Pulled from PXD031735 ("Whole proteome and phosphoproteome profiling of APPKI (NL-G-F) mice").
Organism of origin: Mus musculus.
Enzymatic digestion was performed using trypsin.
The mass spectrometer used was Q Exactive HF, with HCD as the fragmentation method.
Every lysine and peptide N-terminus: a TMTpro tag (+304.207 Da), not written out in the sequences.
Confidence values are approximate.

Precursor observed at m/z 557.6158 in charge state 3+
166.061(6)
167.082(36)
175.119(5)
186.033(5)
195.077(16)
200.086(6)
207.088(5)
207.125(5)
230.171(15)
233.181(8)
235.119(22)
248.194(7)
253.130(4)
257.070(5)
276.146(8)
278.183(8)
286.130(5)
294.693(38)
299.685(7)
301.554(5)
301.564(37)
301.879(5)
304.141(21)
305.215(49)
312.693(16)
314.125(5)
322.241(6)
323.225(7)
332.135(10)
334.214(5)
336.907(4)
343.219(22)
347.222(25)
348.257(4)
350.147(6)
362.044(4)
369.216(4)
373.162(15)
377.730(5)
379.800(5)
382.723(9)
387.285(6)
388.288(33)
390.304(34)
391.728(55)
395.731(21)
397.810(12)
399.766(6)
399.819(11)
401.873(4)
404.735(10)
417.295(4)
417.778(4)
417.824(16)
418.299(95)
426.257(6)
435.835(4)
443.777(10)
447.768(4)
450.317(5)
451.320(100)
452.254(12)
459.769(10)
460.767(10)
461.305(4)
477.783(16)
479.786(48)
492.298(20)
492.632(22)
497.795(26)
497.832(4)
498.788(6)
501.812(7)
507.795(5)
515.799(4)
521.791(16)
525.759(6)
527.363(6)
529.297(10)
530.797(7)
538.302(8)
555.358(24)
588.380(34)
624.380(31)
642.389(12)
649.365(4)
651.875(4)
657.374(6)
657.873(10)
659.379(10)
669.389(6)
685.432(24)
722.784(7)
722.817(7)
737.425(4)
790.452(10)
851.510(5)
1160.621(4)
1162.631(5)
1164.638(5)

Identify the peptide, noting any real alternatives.
1. IHS[Phospho]PS[Phospho]PHK (99%)

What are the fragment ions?
b2^2+ (278.183); y2^2+ (294.693); tag ion (305.215); b3-H3PO4^2+ (312.693); y3^2+ (343.219); y4-H3PO4^2+ (377.730); a1 (390.304); b1 (418.299); y5-H3PO4^2+ (426.257); y1 (451.320); a2 (527.363); b2 (555.358); y2 (588.380); b3-H3PO4 (624.380); y3 (685.432); y5-H3PO4 (851.510)

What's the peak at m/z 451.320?
The peak at m/z 451.320 comes from y1, that is, the last residue (K), charge 1+.

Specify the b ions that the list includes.
b1 and b2.

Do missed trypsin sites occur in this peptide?
No site was missed.

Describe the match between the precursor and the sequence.
The mass error is +1.0 ppm, as the calculated m/z is 557.6153.